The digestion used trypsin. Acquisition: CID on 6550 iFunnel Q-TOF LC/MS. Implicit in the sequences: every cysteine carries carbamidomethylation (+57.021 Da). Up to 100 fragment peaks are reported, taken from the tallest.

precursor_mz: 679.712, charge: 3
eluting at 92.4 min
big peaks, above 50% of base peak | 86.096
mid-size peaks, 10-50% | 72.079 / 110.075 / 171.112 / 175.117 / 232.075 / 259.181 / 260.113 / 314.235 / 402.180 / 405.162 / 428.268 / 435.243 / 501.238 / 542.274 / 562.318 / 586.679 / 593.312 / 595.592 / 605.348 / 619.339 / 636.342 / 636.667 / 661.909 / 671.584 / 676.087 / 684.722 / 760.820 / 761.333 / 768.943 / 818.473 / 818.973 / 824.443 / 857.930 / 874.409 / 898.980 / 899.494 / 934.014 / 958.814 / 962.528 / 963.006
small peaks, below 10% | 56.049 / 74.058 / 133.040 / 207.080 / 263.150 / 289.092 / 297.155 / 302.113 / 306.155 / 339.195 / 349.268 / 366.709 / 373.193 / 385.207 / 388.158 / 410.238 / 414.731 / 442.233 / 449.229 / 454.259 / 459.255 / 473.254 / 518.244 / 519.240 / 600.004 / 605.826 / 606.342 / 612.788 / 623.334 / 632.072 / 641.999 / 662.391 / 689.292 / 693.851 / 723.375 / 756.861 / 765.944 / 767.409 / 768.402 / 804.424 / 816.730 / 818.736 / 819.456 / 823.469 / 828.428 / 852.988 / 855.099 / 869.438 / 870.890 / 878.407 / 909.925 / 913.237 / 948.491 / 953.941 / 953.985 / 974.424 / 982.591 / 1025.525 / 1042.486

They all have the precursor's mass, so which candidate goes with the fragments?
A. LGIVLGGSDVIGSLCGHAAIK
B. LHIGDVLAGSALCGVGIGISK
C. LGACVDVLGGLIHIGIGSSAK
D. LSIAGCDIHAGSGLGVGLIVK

Answer: C, LGACVDVLGGLIHIGIGSSAK. Matched fragment ions of the b and y series: 4 for A, 3 for B, 14 for C and 1 for D.

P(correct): 99%
Peaks accounted for: 72.079 (immonium V) | 86.096 (immonium L/I) | 171.112 (b2) | 366.709 (y8^2) | 385.207 (DVLG internal) | 402.180 (b4) | 435.243 (y9^2) | 449.229 (y5) | 562.318 (y6) | 605.348 (y13^2) | 619.339 (y7) | 768.943 (y16^2) | 818.473 (y17^2) | 818.973 (y17^2 M+1) | 823.469 (b17^2) | 828.428 (b8) | 934.014 (y19^2) | 962.528 (y20^2)